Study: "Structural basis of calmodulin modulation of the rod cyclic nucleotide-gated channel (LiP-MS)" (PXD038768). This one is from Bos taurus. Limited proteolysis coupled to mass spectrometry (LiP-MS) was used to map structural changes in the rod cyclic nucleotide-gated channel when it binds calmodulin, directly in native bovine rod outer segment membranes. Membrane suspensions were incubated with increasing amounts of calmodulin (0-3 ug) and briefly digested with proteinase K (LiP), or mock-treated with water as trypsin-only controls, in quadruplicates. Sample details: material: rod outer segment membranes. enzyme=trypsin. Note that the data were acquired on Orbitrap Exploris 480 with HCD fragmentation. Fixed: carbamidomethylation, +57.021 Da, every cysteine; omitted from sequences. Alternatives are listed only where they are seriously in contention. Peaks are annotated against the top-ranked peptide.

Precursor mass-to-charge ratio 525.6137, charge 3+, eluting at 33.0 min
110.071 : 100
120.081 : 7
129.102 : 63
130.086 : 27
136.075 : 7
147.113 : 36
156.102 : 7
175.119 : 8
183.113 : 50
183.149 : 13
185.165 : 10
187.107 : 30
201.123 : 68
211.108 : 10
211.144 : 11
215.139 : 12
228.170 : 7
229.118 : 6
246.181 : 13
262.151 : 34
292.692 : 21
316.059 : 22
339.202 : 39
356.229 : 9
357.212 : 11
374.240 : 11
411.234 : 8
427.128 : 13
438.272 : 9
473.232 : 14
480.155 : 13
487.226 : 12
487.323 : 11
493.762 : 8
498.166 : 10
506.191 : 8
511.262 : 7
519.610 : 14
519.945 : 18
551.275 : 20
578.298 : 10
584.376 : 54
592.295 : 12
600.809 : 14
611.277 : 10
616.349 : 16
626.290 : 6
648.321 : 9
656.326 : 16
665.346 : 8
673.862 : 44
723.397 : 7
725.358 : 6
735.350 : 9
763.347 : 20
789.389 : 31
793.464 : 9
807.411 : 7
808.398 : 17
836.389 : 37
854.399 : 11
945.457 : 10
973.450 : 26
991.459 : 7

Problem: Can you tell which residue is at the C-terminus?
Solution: K (lysine).

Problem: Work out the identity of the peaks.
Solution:
ion	m/z
y1+	147.113
y2+	246.181
y3+	374.240
y4+	487.323
y5+	584.376
y5++	292.692
y10++	616.349
y10+++	411.234
y11++	673.862
y12++	723.397
b2+	229.118
b7+	854.399
b8+	991.459
y1-H2O+	129.102
y1-NH3+	130.086
y2-H2O+	228.170
y3-H2O+	356.229
y3-NH3+	357.212
y11-NH3++	665.346
b2-H2O+	211.108
b5-H2O+	611.277
b7-H2O+	836.389
b8-H2O+	973.450
b8-H2O++	487.226
b10-H2O++	592.295
b11-H2O++	656.326
a2+	201.123
precursor-H2O+++	519.610
PL-CO internal	183.149
PL internal	211.144
PLQ internal	339.202
PLQV internal	438.272
ERPQ internal	511.262
imm H	110.071
precursor-H2O+++ isotope	519.945

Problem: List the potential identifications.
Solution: EVDERPQHPLQVK
Confidence: 99%